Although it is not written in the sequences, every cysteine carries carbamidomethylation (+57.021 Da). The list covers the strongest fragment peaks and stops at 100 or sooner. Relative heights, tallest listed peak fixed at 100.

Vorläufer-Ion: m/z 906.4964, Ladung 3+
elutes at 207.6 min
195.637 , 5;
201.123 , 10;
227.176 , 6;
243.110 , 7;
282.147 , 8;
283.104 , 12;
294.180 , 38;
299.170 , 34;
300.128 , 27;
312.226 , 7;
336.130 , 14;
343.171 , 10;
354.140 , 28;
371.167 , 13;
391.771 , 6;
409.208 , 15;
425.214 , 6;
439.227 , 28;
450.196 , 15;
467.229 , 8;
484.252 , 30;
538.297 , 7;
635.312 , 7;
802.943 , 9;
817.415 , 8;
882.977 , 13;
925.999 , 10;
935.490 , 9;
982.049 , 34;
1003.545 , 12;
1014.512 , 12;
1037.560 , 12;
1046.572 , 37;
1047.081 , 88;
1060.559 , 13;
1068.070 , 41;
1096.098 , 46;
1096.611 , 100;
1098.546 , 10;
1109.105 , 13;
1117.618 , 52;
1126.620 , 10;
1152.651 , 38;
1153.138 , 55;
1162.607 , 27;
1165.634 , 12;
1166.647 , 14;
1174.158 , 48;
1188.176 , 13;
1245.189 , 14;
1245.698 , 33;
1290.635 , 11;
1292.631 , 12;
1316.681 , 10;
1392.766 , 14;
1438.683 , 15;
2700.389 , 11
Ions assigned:
294.18: y2 +FK
409.21: y3 +D
882.98: y14^2
1003.55: y16^2 +LQ
1068.07: y17^2 +E
1117.62: y18^2 +V
1174.16: y19^2 +L
300.13: b3 +GQN
371.17: b4 +A
484.25: b5 +L
282.15: y4-NH3^2
1109.11: y18-NH3^2
1165.63: y19-NH3^2
283.10: b3-NH3
354.14: b4-NH3
467.23: b5-NH3
935.49: b9-H2O
1060.56: b19-H2O^2
343.17: a4
299.17: internal NAL
450.20: internal YK(+43.01)D
Rank 1: GQNALVELQTQRPIALELYK(+43.01)DFK
Certainty: 0.85
Other contenders: none of these, 0.15
Elemental formula: C122H197N33O37; Error: +4.6 ppm; Organism: Homo sapiens; Precursor neutral mass: 2716.467 Da; Stretches of unproven order: G1-N3, L8-Q9, T10-K20, F22-K23

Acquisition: Taxonomy: Homo sapiens. The sample: strain: LoVo. Digestion was done with trypsin. MS2 fragmentation method: HCD.